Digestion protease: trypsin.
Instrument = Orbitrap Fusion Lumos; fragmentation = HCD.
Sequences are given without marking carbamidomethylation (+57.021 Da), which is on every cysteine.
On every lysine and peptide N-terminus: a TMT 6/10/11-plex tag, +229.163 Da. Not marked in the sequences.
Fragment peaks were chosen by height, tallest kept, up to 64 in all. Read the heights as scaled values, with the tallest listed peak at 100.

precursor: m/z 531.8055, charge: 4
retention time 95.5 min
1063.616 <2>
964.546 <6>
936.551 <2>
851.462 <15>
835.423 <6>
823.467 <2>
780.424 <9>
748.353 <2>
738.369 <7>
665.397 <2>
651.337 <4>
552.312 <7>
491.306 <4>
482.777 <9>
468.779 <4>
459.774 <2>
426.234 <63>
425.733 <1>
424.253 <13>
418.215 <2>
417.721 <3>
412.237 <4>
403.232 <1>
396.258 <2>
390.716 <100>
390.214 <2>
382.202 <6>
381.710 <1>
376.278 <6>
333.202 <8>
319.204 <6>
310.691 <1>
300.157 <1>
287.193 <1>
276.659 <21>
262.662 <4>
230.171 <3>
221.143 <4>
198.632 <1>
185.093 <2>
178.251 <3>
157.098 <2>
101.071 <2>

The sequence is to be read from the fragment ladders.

From precursor m/z 531.8055 and charge 4+, the neutral mass comes to 2123.193 Da.

y ladder, starting at 19.018 for water plus a proton, read from the C-terminus:
y1 376.278: +357.260 = K(+229.16)
y2 491.306: +115.028 = D
y3 651.337: +160.031 = C(+57.02)
y4 738.369: +87.032 = S
y5 835.423: +97.054 = P
Interval from the last y ion to the full peptide (MH+): 1288.78 = an open gap

b-ion series, N-terminus onward, starting at 1.007 (a proton):
b1 287.193: +286.186 = G with the terminal +229.16
b2 424.253: +137.060 = H
b3 552.312: +128.059 = Q
b4 665.397: +113.085 = L/I
b5 780.424: +115.027 = D
b6 851.462: +71.038 = A
b7 964.546: +113.084 = L/I
b8 1063.616: +99.070 = V

The complement of y 835.423 lies 226.17 from b 1063.616: a gap consistent with L/I + L/I

Reading, N- to C-terminus: GHQLDALV{226.17}PSCDK (unresolved stretches are given as masses). Each L may be isoleucine.

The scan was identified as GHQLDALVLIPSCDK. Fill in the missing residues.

226.17: LI, 226.168 by calculation
The whole peptide comes to 2123.181 Da, against 2123.193 measured.

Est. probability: 0.99
Assignments: 101.071 -> immonium Q; 157.098 -> internal PS-28; 185.093 -> internal PS; 230.171 -> cleaved tag; 276.659 -> b3^2; 287.193 -> b1; 300.157 -> internal LDA; 333.202 -> b4^2; 376.278 -> y1; 381.710 -> b5-18^2; 382.202 -> b5-17^2; 390.716 -> b5^2; 396.258 -> a2; 417.721 -> b6-17^2; 418.215 -> y5^2; 424.253 -> b2; 426.234 -> b6^2; 482.777 -> b7^2; 491.306 -> y2; 552.312 -> b3; 651.337 -> y3; 665.397 -> b4; 738.369 -> y4; 780.424 -> b5; 823.467 -> a6; 835.423 -> y5; 851.462 -> b6; 936.551 -> a7; 964.546 -> b7; 1063.616 -> b8